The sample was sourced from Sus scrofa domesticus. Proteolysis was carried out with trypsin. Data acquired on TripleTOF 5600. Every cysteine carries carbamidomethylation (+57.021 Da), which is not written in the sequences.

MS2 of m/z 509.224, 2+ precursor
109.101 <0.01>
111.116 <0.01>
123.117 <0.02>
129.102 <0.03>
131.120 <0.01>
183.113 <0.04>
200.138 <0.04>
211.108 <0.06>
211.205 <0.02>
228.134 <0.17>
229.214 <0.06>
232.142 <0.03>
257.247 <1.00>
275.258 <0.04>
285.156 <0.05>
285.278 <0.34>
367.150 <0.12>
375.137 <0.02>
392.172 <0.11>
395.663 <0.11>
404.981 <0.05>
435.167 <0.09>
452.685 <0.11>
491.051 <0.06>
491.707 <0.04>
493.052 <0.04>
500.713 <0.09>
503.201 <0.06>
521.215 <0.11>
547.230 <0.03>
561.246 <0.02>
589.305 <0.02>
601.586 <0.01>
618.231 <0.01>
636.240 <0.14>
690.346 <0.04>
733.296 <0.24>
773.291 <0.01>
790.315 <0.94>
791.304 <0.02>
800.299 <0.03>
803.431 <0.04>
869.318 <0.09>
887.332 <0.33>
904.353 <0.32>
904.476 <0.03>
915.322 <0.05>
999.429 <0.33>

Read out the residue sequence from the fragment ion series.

The precursor's neutral mass is 1016.433 Da, given m/z 509.224 and charge 2+.

y series, reading in from the C-terminus, initial value water plus a proton (19.018):
y2 232.142: +213.124 = tentatively G + R, or N + V, order unknown
y3 392.172: +160.030 = C(+57.02)
y4 521.215: +129.043 = E
y5 636.240: +115.025 = D
y6 733.296: +97.056 = P
y7 790.315: +57.019 = G
y8 904.353: +114.038 = N
From the final y ion to the whole peptide (MH+): 113.09 = L/I

b-ion ladder, read starting at the N-terminus, from a single proton (1.007):
b2 228.134: +227.127 = tentatively A + R, or L/I + N, or Q + V, order unknown
b3 285.156: +57.022 = G

Partial sequence: LNGPDEC[213.124]. L = Leu or Ile.

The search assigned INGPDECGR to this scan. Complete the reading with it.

GR weighs 213.123, for the gap of 213.124.
Whole peptide: calculated 1016.435 Da, measured 1016.433.

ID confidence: very high
Labelled peaks: 232.142 (y(2)); 392.172 (y(3)); 521.215 (y(4)); 636.240 (y(5)); 733.296 (y(6)); 367.150 (y(6)^2); 790.315 (y(7)); 395.663 (y(7)^2); 904.353 (y(8)); 452.685 (y(8)^2); 228.134 (b(2)); 285.156 (b(3)); 503.201 (y(4)-18); 618.231 (y(5)-18); 773.291 (y(7)-17); 887.332 (y(8)-17); 211.108 (b(2)-17); 200.138 (a(2)); 500.713 (precursor-17^2)